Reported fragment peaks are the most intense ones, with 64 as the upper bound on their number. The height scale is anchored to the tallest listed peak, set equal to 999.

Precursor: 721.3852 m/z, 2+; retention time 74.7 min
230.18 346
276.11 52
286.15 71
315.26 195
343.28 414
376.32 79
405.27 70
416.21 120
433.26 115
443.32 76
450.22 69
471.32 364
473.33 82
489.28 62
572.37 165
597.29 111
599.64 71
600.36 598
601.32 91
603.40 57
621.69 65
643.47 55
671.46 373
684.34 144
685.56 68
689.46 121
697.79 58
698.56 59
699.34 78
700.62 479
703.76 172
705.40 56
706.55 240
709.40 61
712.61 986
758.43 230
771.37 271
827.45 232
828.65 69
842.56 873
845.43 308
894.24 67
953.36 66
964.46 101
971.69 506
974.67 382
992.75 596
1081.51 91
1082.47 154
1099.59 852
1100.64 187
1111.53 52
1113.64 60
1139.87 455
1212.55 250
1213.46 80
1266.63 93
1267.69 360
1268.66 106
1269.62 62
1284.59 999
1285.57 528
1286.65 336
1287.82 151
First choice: (tmt)-LQEASSFFQR
Chance of being right: 99%
Could also be: n/a
Chemical formula: C62[13C]4H101N16[15N]O19; Mass error: -0.4 ppm; Bond coverage: 8 of 9; Peptide ends: one end was not made by the enzyme; Order not shown by the fragments: F8-Q9
Identified fragments: 712.61 p-H2O++, 842.56 y7, 1099.59 y9, 600.36 b3, 971.69 y8, 343.28 b1, 671.46 b4, 471.32 b2, 1267.69 b9, 845.43 b6, 771.37 y6, 827.45 b6-H2O, 758.43 b5, 315.26 a1, 1100.64 y9 isotope, 572.37 a3, 1082.47 y9-NH3, 684.34 y5, 433.26 y3-NH3, 597.29 y4, 1268.66 b9 isotope, 1081.51 y9-H2O, 601.32 b3 isotope, 443.32 a2, 286.15 y2-NH3, 450.22 y3, 643.47 a4

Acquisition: Source organism: Homo sapiens. Proteolysis was carried out with trypsin. For these measurements the instrument was Orbitrap Fusion Lumos and fragmentation was done by CID. Expect fragment mass errors of up to 0.5 m/z.